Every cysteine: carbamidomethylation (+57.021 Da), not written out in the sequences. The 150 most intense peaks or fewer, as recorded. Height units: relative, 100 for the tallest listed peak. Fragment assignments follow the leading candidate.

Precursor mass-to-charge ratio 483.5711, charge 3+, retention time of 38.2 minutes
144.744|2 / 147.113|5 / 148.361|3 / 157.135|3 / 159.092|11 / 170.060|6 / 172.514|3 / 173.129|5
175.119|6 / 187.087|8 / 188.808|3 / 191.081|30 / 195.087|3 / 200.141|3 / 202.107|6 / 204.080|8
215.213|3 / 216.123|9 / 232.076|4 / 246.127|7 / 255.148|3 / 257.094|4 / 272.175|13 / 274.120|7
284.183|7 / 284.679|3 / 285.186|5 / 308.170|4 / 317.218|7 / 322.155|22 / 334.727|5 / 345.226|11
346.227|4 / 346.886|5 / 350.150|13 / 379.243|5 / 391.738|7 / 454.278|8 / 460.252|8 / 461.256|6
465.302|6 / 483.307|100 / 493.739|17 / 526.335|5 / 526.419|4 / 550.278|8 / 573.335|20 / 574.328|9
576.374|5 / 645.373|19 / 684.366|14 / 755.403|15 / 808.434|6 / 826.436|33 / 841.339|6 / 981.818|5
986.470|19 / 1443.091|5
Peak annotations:
mz,ion
147.113,y1 +K
317.218,y3 +GI
454.278,y4 +H
684.366,y6 +TE
755.403,y7 +A
826.436,y8 +A
986.470,y9 +C
493.739,y9²⁺
550.278,y10²⁺ +L
350.150,b2 +YW
808.434,y8-H2O
322.155,a2
308.170,HGI internal
159.092,W immonium
Possible sequences:
1. YWLCAATEHGIK (99%)
PTMs: only the fixed ones; Formula: C66H97N17O18S; Theoretical neutral mass: 1447.6918 Da; Mass error: -0.2 ppm; Matched intensity: 32%; Cleavages seen: 8 of 11; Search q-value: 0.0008; Organism: Arabidopsis thaliana; Observed mass: 1447.691 Da; Stretches of unproven order: Y1-W2, T7-E8, G10-I11

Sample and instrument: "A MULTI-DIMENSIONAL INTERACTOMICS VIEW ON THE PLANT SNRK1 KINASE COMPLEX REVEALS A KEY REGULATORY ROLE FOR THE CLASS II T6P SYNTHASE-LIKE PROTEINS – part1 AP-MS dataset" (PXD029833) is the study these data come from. Species of origin: Arabidopsis thaliana. Proteolysis was carried out with trypsin.